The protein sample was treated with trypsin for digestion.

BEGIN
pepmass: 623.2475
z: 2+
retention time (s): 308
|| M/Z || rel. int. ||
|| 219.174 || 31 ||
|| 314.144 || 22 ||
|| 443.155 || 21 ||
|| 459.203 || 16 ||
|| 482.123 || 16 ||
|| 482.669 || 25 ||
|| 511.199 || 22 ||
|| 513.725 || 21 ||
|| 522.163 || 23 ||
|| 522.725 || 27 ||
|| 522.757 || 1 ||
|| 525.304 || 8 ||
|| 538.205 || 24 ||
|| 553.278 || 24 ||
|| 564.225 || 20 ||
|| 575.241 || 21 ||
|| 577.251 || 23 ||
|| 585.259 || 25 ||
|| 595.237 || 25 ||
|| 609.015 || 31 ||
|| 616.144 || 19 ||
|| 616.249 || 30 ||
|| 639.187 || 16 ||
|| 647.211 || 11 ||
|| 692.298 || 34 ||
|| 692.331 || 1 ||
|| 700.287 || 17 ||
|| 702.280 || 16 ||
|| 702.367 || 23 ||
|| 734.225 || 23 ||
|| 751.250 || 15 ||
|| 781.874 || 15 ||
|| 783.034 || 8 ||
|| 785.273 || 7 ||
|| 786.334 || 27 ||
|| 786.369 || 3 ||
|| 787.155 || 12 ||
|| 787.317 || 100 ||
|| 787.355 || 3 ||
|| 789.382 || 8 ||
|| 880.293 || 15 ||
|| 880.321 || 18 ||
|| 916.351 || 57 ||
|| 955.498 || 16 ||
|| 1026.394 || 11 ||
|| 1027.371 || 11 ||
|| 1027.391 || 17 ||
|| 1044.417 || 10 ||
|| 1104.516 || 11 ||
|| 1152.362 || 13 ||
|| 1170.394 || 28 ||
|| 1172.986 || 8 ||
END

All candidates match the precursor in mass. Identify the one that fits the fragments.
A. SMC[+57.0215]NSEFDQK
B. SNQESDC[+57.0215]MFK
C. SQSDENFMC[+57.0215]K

The peptide is SNQESDC[+57.0215]MFK (B). Matched b and y ions per candidate: 0 for A, 5 for B and 1 for C.

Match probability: 99%
What each peak is:
  585.259 y4
  700.287 y5
  787.317 y6
  916.351 y7
  1044.417 y8
  1026.394 y8-18
  1027.391 y8-17